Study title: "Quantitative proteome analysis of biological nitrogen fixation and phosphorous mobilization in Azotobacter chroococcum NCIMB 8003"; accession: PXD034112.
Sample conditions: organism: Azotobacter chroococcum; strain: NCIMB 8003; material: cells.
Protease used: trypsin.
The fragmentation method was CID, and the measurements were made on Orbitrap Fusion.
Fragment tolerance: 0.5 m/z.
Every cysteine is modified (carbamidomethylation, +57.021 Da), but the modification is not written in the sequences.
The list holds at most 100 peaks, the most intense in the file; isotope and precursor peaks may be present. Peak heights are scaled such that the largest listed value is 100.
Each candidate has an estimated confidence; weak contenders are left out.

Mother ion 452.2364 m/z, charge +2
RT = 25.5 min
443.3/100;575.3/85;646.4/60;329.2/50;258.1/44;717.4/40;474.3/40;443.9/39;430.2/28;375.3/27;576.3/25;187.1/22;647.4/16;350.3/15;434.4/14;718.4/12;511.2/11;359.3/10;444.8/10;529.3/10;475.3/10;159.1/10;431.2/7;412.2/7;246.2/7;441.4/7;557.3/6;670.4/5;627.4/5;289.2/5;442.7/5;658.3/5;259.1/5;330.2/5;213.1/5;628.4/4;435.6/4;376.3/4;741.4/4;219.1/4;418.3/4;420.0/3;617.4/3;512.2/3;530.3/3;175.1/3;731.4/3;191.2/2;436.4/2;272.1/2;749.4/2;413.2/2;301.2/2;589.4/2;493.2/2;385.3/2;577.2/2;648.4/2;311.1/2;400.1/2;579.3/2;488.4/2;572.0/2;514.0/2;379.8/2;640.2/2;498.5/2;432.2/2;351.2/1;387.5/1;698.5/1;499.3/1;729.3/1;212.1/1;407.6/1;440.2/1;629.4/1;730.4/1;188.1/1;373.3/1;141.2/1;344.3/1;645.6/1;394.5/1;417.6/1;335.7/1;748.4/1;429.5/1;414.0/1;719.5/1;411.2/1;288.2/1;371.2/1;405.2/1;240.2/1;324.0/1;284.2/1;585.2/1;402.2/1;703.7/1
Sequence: DAAATVEAR
Assignment confidence: 99%
Modified residues: none | Matched intensity: 77% | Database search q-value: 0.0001 | Neutral mass: 902.458 Da
Fragment matches: 159.1 a2, 175.1 y1, 187.1 b2, 246.2 y2, 258.1 b3, 301.2 a4, 329.2 b4, 350.3 y7-H2O(2+), 359.3 y7(2+), 375.3 y3, 376.3 y3 13C, 412.2 b5-H2O, 413.2 b5-H2O 13C, 430.2 b5, 431.2 b5 13C, 443.3 precursor-H2O(2+), 474.3 y4, 475.3 y4 13C, 511.2 b6-H2O, 512.2 b6-H2O 13C, 529.3 b6, 530.3 b6 13C, 557.3 y5-H2O, 575.3 y5, 576.3 y5 13C, 646.4 y6, 647.4 y6 13C, 658.3 b7, 717.4 y7, 718.4 y7 13C